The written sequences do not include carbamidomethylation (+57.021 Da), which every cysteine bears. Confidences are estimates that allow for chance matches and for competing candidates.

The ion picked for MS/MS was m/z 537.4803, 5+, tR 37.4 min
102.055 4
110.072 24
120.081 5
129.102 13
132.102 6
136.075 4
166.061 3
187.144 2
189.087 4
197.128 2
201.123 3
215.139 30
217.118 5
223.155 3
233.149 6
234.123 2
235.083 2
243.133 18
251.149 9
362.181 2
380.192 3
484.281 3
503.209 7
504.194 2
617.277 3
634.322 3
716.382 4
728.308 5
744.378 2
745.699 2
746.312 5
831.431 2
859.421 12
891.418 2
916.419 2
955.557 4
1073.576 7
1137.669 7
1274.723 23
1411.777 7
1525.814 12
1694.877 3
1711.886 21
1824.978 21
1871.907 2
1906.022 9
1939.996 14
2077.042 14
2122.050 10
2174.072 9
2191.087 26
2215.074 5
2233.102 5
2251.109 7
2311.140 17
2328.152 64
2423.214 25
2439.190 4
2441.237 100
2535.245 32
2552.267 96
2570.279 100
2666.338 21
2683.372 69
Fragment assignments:
132.102,y1
233.149,y2
1137.669,y10
1274.723,y11
1411.777,y12
1525.814,y13
1711.886,y15
1824.978,y16
1939.996,y17
2077.042,y18
2191.087,y19
2328.152,y20
2441.237,y21
2570.279,y22
243.133,b2
744.378,b6
2552.267,b22
2174.072,y19-NH3
2311.140,y20-NH3
2423.214,y21-H2O
2535.245,b22-NH3
215.139,a2
716.382,a6
2683.372,prec
189.087,int(ST)
223.155,int(LH-CO)
251.149,int(LH)
362.181,int(ELH-H2O)
380.192,int(ELH)
504.194,int(HNHD)
102.055,imm E
110.072,imm H
120.081,imm F
Plausible peptides:
1. IELHNHDLGENHHLRVSFSKSTI (prob. 99%)
Mods: none
Theoretical neutral mass: 2682.3626 Da
Intensity explained: 83%
Backbone bonds with an ion: 14 of 22
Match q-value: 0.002
Precursor neutral mass: 2682.365 Da

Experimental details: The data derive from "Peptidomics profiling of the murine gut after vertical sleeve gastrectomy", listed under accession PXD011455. Sample species: Mus musculus. Conditions of this sample: extract: 80% acetonitrile supernatant, HLB solid phase extraction, reduced and alkylated peptides. The experiment did not involve protease digestion of the sample. The instrument used was Q Exactive.